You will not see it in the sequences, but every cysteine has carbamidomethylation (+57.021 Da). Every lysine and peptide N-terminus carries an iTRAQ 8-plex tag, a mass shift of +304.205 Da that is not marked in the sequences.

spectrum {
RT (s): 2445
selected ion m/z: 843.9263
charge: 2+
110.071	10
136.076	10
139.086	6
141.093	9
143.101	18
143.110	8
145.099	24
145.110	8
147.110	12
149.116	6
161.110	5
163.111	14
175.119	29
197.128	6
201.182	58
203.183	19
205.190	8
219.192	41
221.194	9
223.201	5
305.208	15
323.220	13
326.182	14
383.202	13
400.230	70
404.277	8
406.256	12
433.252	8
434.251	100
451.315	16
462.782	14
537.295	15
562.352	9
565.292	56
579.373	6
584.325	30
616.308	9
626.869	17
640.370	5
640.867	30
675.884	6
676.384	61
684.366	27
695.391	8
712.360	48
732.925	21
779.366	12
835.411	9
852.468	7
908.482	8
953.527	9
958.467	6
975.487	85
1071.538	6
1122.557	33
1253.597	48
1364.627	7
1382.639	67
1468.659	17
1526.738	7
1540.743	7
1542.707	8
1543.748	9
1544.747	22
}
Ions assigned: 175.119 [y1 +R] | 400.230 [y4 +GPA] | 616.308 [y6 +SE] | 779.366 [y7 +Y] | 975.487 [y9 +PV] | 1122.557 [y10 +F] | 1253.597 [y11 +M] | 434.251 [b1 +E] | 565.292 [b2 +M] | 712.360 [b3 +F] | 908.482 [b5 +PV] | 1071.538 [b6 +Y] | 326.182 [y3-NH3] | 383.202 [y4-NH3] | 958.467 [y9-NH3] | 406.256 [a1] | 537.295 [a2] | 684.366 [a3] | 835.411 [p-NH3²⁺] | 197.128 [int(PV)] | 136.076 [Imm-Y]
Ranked matches:
- EMFPVYSEGPAR - almost certain
Chemical formula: C69[13C]7H115N18[15N]O22S; Calculated mass: 1685.8390 Da; Source protein: Putative arylsulfatase A isoform X3 (C7M84_022822, A0A423U5J8); Residues: 115-126; Protein's organism: Penaeus vannamei

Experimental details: Species of origin: Penaeus vannamei. Experimental condition: material: hepatopancreas; treatment: white spot syndrome virus infection; time: 12 h post infection. Proteins were cut into peptides with trypsin. Measurements were performed with Q Exactive HF as the instrument.